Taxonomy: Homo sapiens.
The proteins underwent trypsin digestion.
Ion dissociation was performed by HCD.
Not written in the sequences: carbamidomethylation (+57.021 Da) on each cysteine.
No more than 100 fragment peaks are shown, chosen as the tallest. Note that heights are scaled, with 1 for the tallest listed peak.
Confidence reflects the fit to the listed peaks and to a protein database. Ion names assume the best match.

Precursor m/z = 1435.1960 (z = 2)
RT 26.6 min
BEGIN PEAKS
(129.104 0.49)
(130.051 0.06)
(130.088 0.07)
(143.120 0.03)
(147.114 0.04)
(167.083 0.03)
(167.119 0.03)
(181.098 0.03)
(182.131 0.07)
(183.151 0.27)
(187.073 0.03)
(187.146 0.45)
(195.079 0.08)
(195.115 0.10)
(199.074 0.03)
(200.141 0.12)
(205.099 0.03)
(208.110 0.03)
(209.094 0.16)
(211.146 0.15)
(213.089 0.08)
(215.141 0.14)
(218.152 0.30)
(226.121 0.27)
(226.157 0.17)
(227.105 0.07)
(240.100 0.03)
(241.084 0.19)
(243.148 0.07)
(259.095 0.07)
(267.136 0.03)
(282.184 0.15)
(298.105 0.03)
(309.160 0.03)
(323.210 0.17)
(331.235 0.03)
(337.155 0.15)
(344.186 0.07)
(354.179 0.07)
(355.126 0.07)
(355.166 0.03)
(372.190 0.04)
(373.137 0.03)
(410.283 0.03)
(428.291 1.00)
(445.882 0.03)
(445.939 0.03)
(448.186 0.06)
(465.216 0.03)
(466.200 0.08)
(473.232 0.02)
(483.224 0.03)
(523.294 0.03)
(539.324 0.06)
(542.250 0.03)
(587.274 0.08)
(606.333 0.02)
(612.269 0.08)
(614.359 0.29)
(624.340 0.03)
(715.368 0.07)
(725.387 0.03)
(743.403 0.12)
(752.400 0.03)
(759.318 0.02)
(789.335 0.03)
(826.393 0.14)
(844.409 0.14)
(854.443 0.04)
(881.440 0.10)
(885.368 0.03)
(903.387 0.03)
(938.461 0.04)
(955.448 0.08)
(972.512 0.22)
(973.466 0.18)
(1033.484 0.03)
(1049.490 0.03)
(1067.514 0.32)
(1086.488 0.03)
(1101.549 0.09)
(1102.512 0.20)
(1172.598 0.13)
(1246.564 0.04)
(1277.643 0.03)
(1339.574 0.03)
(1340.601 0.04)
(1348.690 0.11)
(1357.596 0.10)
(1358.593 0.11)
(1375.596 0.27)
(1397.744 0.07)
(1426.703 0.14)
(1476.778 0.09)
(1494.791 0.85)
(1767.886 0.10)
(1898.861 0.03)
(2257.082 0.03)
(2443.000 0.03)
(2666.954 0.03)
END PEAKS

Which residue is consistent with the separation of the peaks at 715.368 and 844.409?
Peak-to-peak difference 129.041; matches glutamate (E), residue mass 129.043.

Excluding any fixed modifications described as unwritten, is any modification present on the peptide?
No modifications to list.

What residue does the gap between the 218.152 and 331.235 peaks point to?
A gap of 113.083 fits leucine or isoleucine (L/I), residue mass 113.084.

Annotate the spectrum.
- 147.114: y1+
- 218.152: y2+
- 331.235: y3+
- 428.291: y4+
- 614.359: y6+
- 743.403: y7+
- 972.512: y9+
- 1101.549: y10+
- 1172.598: y11+
- 1397.744: y13+
- 1494.791: y14+
- 1767.886: y17+
- 215.141: b2+
- 344.186: b3+
- 473.232: b4+
- 587.274: b5+
- 715.368: b6+
- 844.409: b7+
- 973.466: b8+
- 1102.512: b9+
- 1246.564: b11+
- 1375.596: b12+
- 129.104: y1-H2O+
- 130.088: y1-NH3+
- 200.141: y2-H2O+
- 410.283: y4-H2O+
- 539.324: y5-H2O+
- 725.387: y7-H2O+
- 854.443: y8-NH3+
- 1476.778: y14-H2O+
- 826.393: b7-H2O+
- 955.448: b8-H2O+
- 1357.596: b12-H2O+
- 1358.593: b12-NH3+
- 187.146: a2+
- 1426.703: precursor-NH3++
- 167.119: int. PP-CO
- 183.151: int. PI-CO
- 187.073: int. EG
- 195.115: int. PP
- 209.094: int. EP-H2O
- 211.146: int. PI
- 226.157: int. PK
- 227.105: int. EP
- 241.084: int. EE-H2O
- 243.148: int. NK
- 259.095: int. EE
- 282.184: int. PIA
- 323.210: int. PPK
- 354.179: int. ENK-H2O
- 355.126: int. EEN-H2O
- 372.190: int. ENK
- 373.137: int. EEN
- 523.294: int. PPKAE
- 624.340: int. PPKAET

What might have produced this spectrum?
TLEENKEEEGSEPPKAETQEGEPIAK
How sure: 99%
Next best: none in contention

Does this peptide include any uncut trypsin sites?
2 missed, following K6 and K15.

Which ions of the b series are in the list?
b2, b3, b4, b5, b6, b7, b8, b9, b11 and b12.

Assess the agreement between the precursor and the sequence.
Calculation gives m/z 1435.1829, hence an error of +9.1 ppm.

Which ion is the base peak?
The ion y4+ accounts for m/z 428.291: the last 4 residues (PIAK), charge 1+.